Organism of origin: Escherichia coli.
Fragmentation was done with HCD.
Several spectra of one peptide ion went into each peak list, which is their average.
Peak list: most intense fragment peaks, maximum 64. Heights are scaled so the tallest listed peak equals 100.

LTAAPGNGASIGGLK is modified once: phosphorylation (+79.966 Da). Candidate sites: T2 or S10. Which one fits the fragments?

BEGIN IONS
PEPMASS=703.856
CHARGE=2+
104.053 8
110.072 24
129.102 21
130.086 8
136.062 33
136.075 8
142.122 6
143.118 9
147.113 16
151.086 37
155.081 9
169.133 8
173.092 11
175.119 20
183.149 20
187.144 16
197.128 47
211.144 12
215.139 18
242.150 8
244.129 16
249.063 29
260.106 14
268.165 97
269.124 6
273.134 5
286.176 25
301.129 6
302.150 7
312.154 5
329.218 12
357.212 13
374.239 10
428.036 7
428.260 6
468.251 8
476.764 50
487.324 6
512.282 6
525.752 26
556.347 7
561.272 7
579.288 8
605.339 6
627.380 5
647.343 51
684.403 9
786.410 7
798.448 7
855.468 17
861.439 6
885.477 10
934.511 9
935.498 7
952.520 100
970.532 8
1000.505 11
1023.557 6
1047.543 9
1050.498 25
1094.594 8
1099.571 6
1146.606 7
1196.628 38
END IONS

Checked against b3 at 286.176, y11++ at 525.752 and y11 at 1050.498: S10 fits, no fit for T2. Assigned site S10: LTAAPGNGAS[Phospho]IGGLK.

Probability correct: 0.99
What each peak is: y11-H3PO4 952.52, b3-H2O 268.17, y11-H3PO4++ 476.76, b2-H2O 197.13, y11++ 525.75, y11 1050.50, b3 286.18, y1-H2O 129.10, b2 215.14, y10-H3PO4 855.47, a2 187.14, internal-TAA 244.13, y1 147.11, b4 357.21, a4 329.22, internal-TA 173.09, y4 374.24, y8-H3PO4 684.40, internal-PG 155.08, y13-H3PO4 1094.59, y1-NH3 130.09, b11-H3PO4 935.50, y9-H3PO4 798.45, y6-H3PO4 556.35, y12++ 561.27, y5 487.32, y12-H3PO4++ 512.28, internal-PGN 269.12, y12-H3PO4 1023.56, y7-H3PO4 627.38